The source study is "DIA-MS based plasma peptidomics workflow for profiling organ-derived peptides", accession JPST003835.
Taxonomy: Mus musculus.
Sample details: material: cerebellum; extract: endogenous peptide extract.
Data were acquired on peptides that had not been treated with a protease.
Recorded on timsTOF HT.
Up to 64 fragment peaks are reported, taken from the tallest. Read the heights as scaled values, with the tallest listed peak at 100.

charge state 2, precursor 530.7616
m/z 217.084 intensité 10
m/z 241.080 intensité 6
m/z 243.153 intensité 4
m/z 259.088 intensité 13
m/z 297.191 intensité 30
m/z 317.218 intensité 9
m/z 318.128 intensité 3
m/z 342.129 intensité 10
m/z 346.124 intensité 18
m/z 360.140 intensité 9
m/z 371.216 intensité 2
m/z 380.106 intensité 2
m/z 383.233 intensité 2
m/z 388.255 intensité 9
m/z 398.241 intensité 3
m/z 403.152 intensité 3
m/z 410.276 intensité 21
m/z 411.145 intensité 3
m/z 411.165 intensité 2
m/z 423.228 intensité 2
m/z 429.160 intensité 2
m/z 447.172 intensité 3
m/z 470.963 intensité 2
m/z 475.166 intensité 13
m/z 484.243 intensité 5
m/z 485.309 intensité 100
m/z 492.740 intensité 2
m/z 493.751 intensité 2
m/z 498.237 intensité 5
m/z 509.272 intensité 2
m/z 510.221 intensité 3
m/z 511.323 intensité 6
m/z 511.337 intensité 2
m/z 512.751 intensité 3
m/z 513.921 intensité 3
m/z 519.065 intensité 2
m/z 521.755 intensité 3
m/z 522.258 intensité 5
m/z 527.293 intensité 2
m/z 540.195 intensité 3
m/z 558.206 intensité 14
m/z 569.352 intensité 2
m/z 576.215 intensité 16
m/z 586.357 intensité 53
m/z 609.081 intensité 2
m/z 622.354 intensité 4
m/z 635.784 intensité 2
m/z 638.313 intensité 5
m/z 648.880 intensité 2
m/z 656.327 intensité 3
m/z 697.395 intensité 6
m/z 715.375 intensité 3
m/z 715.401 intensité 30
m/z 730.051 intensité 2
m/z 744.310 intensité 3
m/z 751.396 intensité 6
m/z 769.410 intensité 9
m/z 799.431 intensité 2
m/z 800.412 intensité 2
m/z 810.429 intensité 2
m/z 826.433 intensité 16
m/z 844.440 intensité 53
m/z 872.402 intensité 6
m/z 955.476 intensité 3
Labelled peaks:
ion	m/z
y3	317.218
y4	388.255
y5	485.309
y6	586.357
y7	715.401
y8	844.440
b2	217.084
b3	346.124
b4	475.166
b5	576.215
b7	744.310
b8	872.402
y7-H2O	697.395
y8-H2O	826.433
y9-H2O	955.476
b5-H2O	558.206
b9-H2O++	484.243
a3	318.128
a4	447.172
prec-H2O++	521.755
int. PAK	297.191
int. EET-H2O	342.129
int. EET	360.140
int. TPAK	398.241
int. PAKL	410.276
Interpretation: SEEETPAKLG
Match probability: 0.99
Mods: none
Chemical formula: C44H73N11O19
Theoretical neutral mass: 1059.5084 Da
Precursor mass error: +0.2 ppm
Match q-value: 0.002
Protein's organism: Mus musculus